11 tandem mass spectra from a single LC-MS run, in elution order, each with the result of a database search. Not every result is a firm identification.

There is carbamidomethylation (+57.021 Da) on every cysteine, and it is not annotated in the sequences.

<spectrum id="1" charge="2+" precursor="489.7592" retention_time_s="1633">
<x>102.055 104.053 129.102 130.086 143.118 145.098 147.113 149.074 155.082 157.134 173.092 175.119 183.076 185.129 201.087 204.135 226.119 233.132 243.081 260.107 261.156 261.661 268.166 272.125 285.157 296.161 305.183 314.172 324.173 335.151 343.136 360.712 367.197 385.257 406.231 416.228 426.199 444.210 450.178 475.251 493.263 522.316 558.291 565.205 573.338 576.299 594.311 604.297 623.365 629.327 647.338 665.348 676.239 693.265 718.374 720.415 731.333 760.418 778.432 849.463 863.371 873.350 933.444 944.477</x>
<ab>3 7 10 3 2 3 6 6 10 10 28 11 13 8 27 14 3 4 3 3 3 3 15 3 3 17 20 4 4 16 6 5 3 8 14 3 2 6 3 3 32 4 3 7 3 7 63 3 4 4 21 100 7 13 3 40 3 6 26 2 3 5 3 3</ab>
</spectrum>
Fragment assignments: 147.11 = y1 +K; 204.14 = y2 +G; 305.18 = y3 +T; 406.23 = y4 +T; 493.26 = y5 +S; 594.31 = y6 +T; 665.35 = y7 +A; 778.43 = y8 +I; 849.46 = y9 +A; 201.09 = b2 +EA; 314.17 = b3 +I; 129.10 = y1-H2O; 130.09 = y1-NH3; 475.25 = y5-H2O; 576.30 = y6-H2O; 647.34 = y7-H2O; 324.17 = y7-H2O++; 760.42 = y8-H2O; 183.08 = b2-H2O; 296.16 = b3-H2O; 367.20 = b4-H2O; 102.06 = a1; 173.09 = a2; 157.13 = AI-CO internal; 185.13 = AI internal
Top candidate: EAIATSTTGK
How sure: 0.75
Next best: n/a

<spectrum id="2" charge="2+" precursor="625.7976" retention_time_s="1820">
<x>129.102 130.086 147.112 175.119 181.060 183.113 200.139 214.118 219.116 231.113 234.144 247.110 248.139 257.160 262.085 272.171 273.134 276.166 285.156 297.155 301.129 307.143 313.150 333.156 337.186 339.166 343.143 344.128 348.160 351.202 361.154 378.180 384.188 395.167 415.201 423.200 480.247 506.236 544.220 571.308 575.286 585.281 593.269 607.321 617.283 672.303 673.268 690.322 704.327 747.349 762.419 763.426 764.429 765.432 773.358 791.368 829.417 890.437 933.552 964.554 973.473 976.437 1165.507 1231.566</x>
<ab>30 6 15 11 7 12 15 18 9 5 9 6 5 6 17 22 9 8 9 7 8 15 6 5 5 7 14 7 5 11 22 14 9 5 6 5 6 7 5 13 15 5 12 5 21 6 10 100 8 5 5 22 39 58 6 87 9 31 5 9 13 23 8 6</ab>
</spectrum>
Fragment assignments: 147.11 = y1 +K; 307.14 = y2 +C; 378.18 = y3 +A; 506.24 = y4 +Q; 593.27 = y5 +S; 690.32 = y6 +P; 791.37 = y7 +T; 890.44 = y8 +V; 214.12 = b2 +VN; 361.15 = b3 +M[Oxidation]; 129.10 = y1-H2O; 130.09 = y1-NH3; 773.36 = y7-H2O; 973.47 = y9-CH4SO; 297.16 = b3-CH4SO; 343.14 = b3-H2O; 344.13 = b3-NH3; 333.16 = a3; 617.28 = p-NH3++; 219.12 = M[Oxidation]V-CO internal; 247.11 = M[Oxidation]V internal; 262.09 = NM[Oxidation] internal; 313.15 = PSQ internal; 348.16 = M[Oxidation]VT internal; 384.19 = PSQA internal; 544.22 = PSQAC internal
Top candidate: VNM[Oxidation]VTPSQACK
How sure: 0.75
Next best: n/a

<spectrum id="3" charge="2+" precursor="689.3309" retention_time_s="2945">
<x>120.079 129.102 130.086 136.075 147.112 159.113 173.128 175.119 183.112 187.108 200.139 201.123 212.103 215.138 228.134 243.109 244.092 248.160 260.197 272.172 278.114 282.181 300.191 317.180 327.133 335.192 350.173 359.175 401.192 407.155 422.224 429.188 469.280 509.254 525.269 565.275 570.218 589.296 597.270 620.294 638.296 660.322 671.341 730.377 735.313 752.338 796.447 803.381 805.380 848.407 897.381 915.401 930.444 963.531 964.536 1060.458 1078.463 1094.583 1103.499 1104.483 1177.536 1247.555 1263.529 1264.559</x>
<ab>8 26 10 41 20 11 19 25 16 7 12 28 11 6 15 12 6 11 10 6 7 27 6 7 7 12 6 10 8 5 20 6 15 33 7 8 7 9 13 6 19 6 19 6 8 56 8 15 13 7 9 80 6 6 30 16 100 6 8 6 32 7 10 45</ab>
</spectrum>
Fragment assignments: none made
Top candidate: unknown

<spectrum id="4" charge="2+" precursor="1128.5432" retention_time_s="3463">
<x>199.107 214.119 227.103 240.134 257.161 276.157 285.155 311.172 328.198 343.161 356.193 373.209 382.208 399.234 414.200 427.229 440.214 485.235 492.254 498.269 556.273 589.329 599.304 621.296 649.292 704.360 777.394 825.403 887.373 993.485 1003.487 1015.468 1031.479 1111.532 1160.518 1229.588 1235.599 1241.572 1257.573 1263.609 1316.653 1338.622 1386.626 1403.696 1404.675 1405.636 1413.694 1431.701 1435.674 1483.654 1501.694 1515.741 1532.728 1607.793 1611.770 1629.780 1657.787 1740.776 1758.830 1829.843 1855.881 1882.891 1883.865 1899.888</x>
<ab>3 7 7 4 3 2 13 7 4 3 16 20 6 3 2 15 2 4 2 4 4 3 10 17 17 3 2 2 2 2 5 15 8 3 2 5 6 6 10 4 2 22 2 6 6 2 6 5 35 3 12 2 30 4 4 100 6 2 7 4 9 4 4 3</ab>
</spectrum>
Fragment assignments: 276.16 = y2 +EK; 373.21 = y3 +P; 599.30 = y5 +PE; 825.40 = y7 +PE; 993.49 = y9 +PA; 1241.57 = y11 +PE[Cation:Na]; 621.30 = y11++; 1338.62 = y12 +P; 1435.67 = y13 +P; 1532.73 = y14 +P; 1629.78 = y15 +P; 1758.83 = y16 +E; 1829.84 = y17 +A; 214.12 = b3 +AAA; 285.16 = b4 +A; 356.19 = b5 +A; 427.23 = b6 +A; 498.27 = b7 +A; 1263.61 = b14; 1431.70 = b16 +PA; 1657.79 = b18 +PE; 1883.87 = b20 +PE; 1611.77 = y15-H2O; 1882.89 = y18-H2O; 1413.69 = b16-H2O; 257.16 = a4; 328.20 = a5; 399.23 = a6; 1235.60 = a14; 1403.70 = a16; 1855.88 = a20; 199.11 = EP-CO internal; 227.10 = EP internal; 343.16 = AAAE internal
Top candidate: AAAAAAAEPPPPPEPAPEPEPEK and a sodium ion in place of a proton (+21.982 Da), position not fixed by the fragments
How sure: 0.90
Next best: n/a

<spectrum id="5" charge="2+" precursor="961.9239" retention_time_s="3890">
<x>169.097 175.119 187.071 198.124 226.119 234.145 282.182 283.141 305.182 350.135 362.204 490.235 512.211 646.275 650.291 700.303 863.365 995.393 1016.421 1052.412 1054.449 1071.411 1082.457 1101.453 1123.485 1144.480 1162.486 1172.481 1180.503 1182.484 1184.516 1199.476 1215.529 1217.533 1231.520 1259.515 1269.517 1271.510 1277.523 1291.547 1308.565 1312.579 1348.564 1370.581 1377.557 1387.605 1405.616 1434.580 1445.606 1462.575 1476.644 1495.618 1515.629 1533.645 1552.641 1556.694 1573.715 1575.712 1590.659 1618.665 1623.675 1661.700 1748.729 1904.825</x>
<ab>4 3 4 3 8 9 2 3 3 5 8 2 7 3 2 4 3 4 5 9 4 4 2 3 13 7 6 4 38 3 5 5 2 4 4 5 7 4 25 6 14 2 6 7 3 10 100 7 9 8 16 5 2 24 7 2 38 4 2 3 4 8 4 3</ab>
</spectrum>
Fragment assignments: 175.12 = y1 +R; 650.29 = y5; 1269.52 = y10; 1495.62 = y12 +PQ[Deamidated]; 1552.64 = y13 +G; 1623.68 = y14 +A; 1748.73 = b16; 1052.41 = y8-H2O; 282.18 = b3-H2O
Top candidate: VTVAGPQ[Deamidated]AQCMECLSDR
How sure: 0.35
Next best: VTVAGPQAQ[Deamidated]CMECLSDR [0.10]

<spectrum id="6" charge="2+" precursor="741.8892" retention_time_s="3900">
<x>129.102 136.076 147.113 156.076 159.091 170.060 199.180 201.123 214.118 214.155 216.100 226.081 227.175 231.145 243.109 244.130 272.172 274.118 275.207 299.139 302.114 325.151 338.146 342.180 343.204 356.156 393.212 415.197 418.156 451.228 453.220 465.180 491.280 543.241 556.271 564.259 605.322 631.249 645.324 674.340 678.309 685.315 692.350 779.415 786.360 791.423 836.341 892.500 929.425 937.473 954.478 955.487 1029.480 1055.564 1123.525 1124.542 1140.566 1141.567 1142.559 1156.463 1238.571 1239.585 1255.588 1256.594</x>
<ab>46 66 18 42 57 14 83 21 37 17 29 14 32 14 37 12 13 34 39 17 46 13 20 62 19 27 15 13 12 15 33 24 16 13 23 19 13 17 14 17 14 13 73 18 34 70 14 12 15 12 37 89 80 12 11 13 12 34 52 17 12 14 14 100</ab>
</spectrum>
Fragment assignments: 147.11 = y1 +K; 275.21 = y2 +K; 491.28 = y4 +TD; 605.32 = y5 +N; 692.35 = y6 +S; 791.42 = y7 +V; 954.48 = y8 +Y; 1140.57 = y9 +W; 1255.59 = y10 +D; 227.18 = b2 +IL; 129.10 = y1-H2O; 674.34 = y6-H2O; 1123.53 = y9-NH3; 1238.57 = y10-NH3; 199.18 = a2; 415.20 = LDW internal; 418.16 = SNTD internal; 136.08 = imm Y; 159.09 = imm W; 955.49 = y8 isotope; 1141.57 = y9 isotope; 1256.59 = y10 isotope
Top candidate: ILDWYVSNTDKK at M+1
How sure: 0.99
Next best: n/a
Formula: C68H104N16O21
Bonds covered: 9 of 11

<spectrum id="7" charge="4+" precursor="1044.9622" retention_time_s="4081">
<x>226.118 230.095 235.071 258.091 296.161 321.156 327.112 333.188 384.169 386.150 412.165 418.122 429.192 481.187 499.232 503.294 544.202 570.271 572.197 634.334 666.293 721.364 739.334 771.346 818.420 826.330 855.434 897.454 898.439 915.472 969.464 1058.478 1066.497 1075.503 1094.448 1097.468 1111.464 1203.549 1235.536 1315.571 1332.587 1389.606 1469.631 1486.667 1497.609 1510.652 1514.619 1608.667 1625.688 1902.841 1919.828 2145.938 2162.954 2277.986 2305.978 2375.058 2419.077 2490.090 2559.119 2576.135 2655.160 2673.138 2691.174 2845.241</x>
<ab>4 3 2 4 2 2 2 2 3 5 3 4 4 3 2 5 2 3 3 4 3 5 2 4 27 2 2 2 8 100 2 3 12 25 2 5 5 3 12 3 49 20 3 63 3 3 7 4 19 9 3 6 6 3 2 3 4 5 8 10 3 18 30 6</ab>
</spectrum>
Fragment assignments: 333.19 = y3 +TGR; 503.29 = y5 +GL; 634.33 = y6 +M; 721.36 = y7 +S; 818.42 = y8 +P; 915.47 = y9 +P; 1075.50 = y10 +C; 1235.54 = y11 +C; 1332.59 = y12 +P; 1389.61 = y13 +G; 1486.67 = y14 +P; 666.29 = b6; 1111.46 = b9 +CER; 1625.69 = b13; 2145.94 = b18; 2305.98 = b19 +C; 2419.08 = b20 +L; 2490.09 = b21 +A; 2691.17 = b23 +SN; 2845.24 = b25 +PG; 897.45 = y9-H2O; 898.44 = y9-NH3; 1058.48 = y10-NH3; 1315.57 = y12-NH3; 1469.63 = y14-NH3; 1094.45 = b9-NH3; 1608.67 = b13-NH3; 1902.84 = b16-H2O; 2559.12 = b22-H2O; 2673.14 = b23-H2O; 2277.99 = a19; 226.12 = PQ internal; 230.10 = PC-CO internal; 258.09 = PC internal; 296.16 = PPT internal; 386.15 = PQC internal; 412.17 = PGPC internal; 418.12 = PCC internal; 499.23 = PQCL internal; 570.27 = PQCLA internal; 572.20 = PGPCC internal
Top candidate: N[Deamidated]GLQDHCERPECKPPTPQCLASNPGPCCPPSMGLTGR
How sure: 0.90
Next best: n/a
Formula: C169H270N54O58S6
Bonds covered: 18 of 36

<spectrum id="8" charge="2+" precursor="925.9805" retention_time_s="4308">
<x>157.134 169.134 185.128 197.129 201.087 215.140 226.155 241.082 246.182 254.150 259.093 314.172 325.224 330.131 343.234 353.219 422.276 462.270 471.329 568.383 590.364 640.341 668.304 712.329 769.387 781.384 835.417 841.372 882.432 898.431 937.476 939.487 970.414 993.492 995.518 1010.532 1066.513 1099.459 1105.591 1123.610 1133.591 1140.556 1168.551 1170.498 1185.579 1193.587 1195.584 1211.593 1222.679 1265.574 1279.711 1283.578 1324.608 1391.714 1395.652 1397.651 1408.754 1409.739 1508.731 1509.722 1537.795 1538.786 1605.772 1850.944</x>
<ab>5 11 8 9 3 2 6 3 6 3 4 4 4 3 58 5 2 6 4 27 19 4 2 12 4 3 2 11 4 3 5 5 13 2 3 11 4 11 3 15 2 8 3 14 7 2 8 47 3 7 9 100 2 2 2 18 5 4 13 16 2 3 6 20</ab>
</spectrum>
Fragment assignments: 246.18 = y2 +VK; 343.23 = y3 +P; 471.33 = y4 +K; 568.38 = y5 +P; 939.49 = y8 +SFD[Cation:Na]; 1010.53 = y9 +A; 1123.61 = y10 +I; 1222.68 = y11 +V; 1279.71 = y12 +G; 1408.75 = y13 +E; 1537.80 = y14 +E; 769.39 = y14++; 185.13 = b2 +IA; 314.17 = b3 +E; 1283.58 = b12; 1508.73 = b14 +PK; 1605.77 = b15 +P; 325.22 = y3-H2O; 993.49 = y9-NH3; 1105.59 = y10-H2O; 1391.71 = y13-NH3; 1265.57 = b12-H2O; 157.13 = a2; 1850.94 = p; 169.13 = PV-CO internal; 197.13 = PV internal; 201.09 = AE internal; 226.16 = PK internal; 241.08 = EE-H2O internal; 259.09 = EE internal; 330.13 = AEE internal; 422.28 = PKPV internal; 1509.72 = b14 isotope; 1538.79 = y14 isotope
Top candidate: IAEEEGVIASFDPKPVK and a sodium ion in place of a proton (+21.982 Da), position not fixed by the fragments
How sure: 0.90
Next best: n/a

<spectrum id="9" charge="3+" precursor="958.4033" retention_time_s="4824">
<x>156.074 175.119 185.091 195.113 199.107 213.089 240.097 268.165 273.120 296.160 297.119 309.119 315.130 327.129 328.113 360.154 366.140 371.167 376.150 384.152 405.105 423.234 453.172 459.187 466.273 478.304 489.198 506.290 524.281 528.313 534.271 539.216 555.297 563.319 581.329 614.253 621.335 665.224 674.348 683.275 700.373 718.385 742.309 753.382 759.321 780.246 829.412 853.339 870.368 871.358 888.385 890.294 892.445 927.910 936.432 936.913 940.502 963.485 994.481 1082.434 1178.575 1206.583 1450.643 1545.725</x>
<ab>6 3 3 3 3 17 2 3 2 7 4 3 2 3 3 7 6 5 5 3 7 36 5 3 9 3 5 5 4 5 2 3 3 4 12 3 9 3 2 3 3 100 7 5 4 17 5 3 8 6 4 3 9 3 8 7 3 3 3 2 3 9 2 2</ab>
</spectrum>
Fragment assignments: 156.07 = y1 +H; 423.23 = y4 +PLG; 524.28 = y5 +T; 621.34 = y6 +P; 718.39 = y7 +P; 1206.58 = y11; 1450.64 = y13 +ED; 888.39 = b10; 700.37 = y7-H2O; 829.41 = y8-H2O; 327.13 = b4-NH3; 384.15 = b5-NH3; 614.25 = b8-H2O; 742.31 = b9-H2O; 870.37 = b10-H2O; 871.36 = b10-NH3; 1082.43 = b12-H2O; 185.09 = PD-CO internal; 195.11 = PP internal; 199.11 = PT internal; 213.09 = PD internal; 268.17 = PLG internal; 273.12 = SGQ internal; 296.16 = PPT internal; 328.11 = DPD internal; 360.15 = PDF internal; 376.15 = PDY internal; 405.11 = CED internal; 489.20 = PDFE internal; 563.32 = PPTPLG internal; 665.22 = PDYCE internal; 780.25 = PDYCED internal
Top candidate: QGGTGSSGQQPDYCEDPDFEPPTPLGH
How sure: 0.90
Next best: n/a
Formula: C121H173N33O47S
Bonds covered: 8 of 26

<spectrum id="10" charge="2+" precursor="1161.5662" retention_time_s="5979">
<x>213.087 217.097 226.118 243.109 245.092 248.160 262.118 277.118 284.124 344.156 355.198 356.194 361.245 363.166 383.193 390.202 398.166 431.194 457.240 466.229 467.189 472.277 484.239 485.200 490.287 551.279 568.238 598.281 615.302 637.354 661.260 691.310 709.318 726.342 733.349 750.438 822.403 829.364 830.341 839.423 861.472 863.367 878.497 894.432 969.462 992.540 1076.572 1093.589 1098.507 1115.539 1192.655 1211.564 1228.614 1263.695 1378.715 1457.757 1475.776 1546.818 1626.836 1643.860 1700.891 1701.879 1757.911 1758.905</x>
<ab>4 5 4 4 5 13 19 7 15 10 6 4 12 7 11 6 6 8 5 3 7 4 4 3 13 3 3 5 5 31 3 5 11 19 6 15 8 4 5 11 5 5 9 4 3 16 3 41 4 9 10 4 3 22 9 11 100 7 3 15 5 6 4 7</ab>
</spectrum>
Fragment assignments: 248.16 = y2 +TK; 361.25 = y3 +L; 490.29 = y4 +E; 637.35 = y5 +F; 750.44 = y6 +I; 878.50 = y7 +Q; 992.54 = y8 +N; 1093.59 = y9 +T; 1192.66 = y10 +V; 1263.70 = y11 +A; 1378.72 = y12 +D; 1475.78 = y13 +P; 1546.82 = y14 +A; 1643.86 = y15 +P; 1700.89 = y16 +G; 1757.91 = y17 +G; 262.12 = b2 +FN; 363.17 = b3 +T; 472.28 = y4-H2O; 861.47 = y7-NH3; 1457.76 = y13-H2O; 1626.84 = y15-NH3; 245.09 = b2-NH3; 661.26 = b7-H2O; 213.09 = PD internal; 226.12 = GPA internal; 243.11 = NQ internal; 277.12 = FE internal; 284.12 = APD internal; 344.16 = TNQ internal; 356.19 = NQI internal; 383.19 = PDAV internal; 390.20 = IFE internal; 457.24 = TNQI internal; 484.24 = PDAVT internal; 551.28 = PAPDAV internal; 598.28 = PDAVTN internal; 1758.91 = y17 isotope
Top candidate: FNTSN[Deamidated]GGPAPDAVTNQIFELTK
How sure: 0.90
Next best: n/a
Formula: C102H156N26O36
Bonds covered: 18 of 21

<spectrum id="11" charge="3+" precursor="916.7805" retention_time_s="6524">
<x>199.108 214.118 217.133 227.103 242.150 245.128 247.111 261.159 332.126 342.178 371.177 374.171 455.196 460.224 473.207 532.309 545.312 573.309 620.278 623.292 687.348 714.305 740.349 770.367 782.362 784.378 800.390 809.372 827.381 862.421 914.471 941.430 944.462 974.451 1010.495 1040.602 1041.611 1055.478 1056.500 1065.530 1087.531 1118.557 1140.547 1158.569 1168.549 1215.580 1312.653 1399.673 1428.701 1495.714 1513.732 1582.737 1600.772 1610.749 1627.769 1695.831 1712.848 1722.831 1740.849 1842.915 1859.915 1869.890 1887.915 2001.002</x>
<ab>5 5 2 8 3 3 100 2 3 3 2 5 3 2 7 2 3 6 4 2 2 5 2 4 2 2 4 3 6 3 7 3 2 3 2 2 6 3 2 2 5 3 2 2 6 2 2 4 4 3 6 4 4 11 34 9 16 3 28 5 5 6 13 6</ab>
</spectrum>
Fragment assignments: 247.11 = y2 +PM; 473.21 = y4 +PE; 620.28 = y5 +F; 460.22 = b4; 573.31 = b5 +I; 687.35 = b6 +N; 914.47 = b8 +NL; 1118.56 = b10 +GF; 1312.65 = b12 +GH; 1399.67 = b13 +S; 1513.73 = b14 +N; 1627.77 = b15 +N; 1740.85 = b16 +L; 1887.92 = b17 +F; 944.46 = b17++; 2001.00 = b18 +L; 455.20 = y4-H2O; 371.18 = b3-H2O; 784.38 = b7-NH3; 1158.57 = b11-NH3; 1495.71 = b14-H2O; 1610.75 = b15-NH3; 1722.83 = b16-H2O; 862.42 = b16-NH3++; 1869.89 = b17-H2O; 545.31 = a5; 1712.85 = a16; 1859.92 = a17; 199.11 = PE-CO internal; 217.13 = FP-CO internal; 227.10 = PE internal; 242.15 = LQ internal; 245.13 = FP internal; 261.16 = LF internal; 332.13 = MEA internal; 342.18 = INN internal; 374.17 = FPE internal
Top candidate: KMEAINNLGFGHSNNLFLQFPEPM
How sure: 0.99
Next best: n/a
Formula: C124H186N32O35S2
Bonds covered: 15 of 23

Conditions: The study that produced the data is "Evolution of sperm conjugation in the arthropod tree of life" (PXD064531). The sample: organism: Cuerna striata; material: spermatostyles (pooled from several males); extract: SDS-PAGE gel slice, in-gel tryptic digest; fraction: gel slice 3. The proteins underwent trypsin digestion. Spectra from Orbitrap Fusion Lumos.